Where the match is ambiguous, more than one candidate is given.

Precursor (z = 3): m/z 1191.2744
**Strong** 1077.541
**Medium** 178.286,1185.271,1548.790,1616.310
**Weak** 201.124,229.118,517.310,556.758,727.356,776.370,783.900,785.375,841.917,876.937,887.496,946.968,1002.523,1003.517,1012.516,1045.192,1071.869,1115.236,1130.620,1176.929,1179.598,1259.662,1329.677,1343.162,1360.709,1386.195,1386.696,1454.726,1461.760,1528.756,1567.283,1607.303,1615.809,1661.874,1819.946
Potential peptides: {"EVLPPQHNC[Carbamidomethyl]LHQLWSALSTTEKDQLEQITR": "very high"}
Elemental formula: C155H247N45O50S; Backbone bonds with an ion: 17 of 29; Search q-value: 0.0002; Protein's organism: Escherichia coli; Residues the ladder does not order: E1-V2, P5-Q6, N8-Q12, S15-A16, Q24-E26, Q27-R30
Annotated peaks: 517.310 is y4, 887.496 is y7, 1002.523 is y8, 1130.620 is y9, 1259.662 is y10, 1360.709 is y11, 1461.760 is y12, 1548.790 is y13, 1661.874 is y14, 1819.946 is y16, 1003.517 is y17(2+), 1386.195 is y23(2+), 1454.726 is y24(2+), 1567.283 is y26(2+), 1615.809 is y27(2+), 1077.541 is y27(3+), 1115.236 is y28(3+), 229.118 is b2, 727.356 is b12(2+), 783.900 is b13(2+), 876.937 is b14(2+), 1012.516 is b17(2+), 1343.162 is b23(2+), 1607.303 is y27-NH3(2+), 946.968 is b16-H2O(2+), 201.124 is a2, 1185.271 is precursor-H2O(3+), 1386.696 is y23(2+) 13C, 1616.310 is y27(2+) 13C

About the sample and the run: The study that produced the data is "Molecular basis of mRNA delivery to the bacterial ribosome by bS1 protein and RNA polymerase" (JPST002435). Sample origin: Escherichia coli. Sample details: fraction: peptide SEC fraction 6. Enzyme: trypsin. Spectra were acquired by HCD fragmentation; the instrument was Orbitrap Fusion Lumos.